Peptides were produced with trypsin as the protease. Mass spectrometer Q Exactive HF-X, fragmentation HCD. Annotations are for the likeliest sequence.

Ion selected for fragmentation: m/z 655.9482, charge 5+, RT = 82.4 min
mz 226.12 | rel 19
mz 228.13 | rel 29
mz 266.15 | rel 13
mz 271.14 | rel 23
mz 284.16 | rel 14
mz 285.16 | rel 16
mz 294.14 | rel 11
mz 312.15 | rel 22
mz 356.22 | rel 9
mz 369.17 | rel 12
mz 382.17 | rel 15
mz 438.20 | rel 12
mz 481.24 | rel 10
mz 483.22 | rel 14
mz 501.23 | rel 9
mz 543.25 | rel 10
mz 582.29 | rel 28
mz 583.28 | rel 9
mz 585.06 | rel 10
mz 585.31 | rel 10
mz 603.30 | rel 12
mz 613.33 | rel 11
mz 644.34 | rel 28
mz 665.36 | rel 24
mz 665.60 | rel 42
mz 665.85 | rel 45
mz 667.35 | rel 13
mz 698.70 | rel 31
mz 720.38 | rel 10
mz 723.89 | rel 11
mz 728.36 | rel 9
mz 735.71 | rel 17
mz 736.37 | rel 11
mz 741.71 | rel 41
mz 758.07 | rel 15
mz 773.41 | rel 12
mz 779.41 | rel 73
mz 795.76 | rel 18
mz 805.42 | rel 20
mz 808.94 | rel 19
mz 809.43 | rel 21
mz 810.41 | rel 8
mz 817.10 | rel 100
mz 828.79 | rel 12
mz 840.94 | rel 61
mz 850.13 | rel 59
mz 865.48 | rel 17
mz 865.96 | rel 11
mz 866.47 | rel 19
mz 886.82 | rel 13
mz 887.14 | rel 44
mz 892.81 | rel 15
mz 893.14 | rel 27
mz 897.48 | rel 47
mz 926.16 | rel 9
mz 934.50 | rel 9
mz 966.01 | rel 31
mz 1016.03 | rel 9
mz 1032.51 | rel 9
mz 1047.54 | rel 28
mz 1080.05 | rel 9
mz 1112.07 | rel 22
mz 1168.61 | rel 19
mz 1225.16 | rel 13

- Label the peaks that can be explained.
  720.38 -> y5+ | 603.30 -> y9++ | 667.35 -> y10++ | 723.89 -> y11++ | 805.42 -> y12++ | 840.94 -> y13++ | 897.48 -> y14++ | 966.01 -> y15++ | 644.34 -> y15+++ | 1047.54 -> y16++ | 698.70 -> y16+++ | 1112.07 -> y17++ | 741.71 -> y17+++ | 1168.61 -> y18++ | 779.41 -> y18+++ | 1225.16 -> y19++ | 817.10 -> y19+++ | 850.13 -> y20+++ | 892.81 -> y21+++ | 501.23 -> b5+ | 728.36 -> b7+ | 808.94 -> y13-CH4SO++ | 865.48 -> y14-CH4SO++ | 312.15 -> b3-H2O+ | 369.17 -> b4-H2O+ | 483.22 -> b5-H2O+ | 582.29 -> b6-H2O+ | 810.41 -> b8-NH3+ | 228.13 -> internal VQ | 271.14 -> internal GNV | 285.16 -> internal IGN | 356.22 -> internal LLE | 543.25 -> internal LEYH | 809.43 -> y13-CH4SO++ isotope | 893.14 -> y21+++ isotope

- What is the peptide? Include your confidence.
  ESIGNVQVLLEYHIAYLKEVEQLRM[+15.9949]ER
P(correct): 99%

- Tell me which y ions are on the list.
  y5, y9, y10, y11, y12, y13, y14, y15, y16, y17, y18, y19, y20 and y21.

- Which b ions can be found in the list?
  b5 and b7.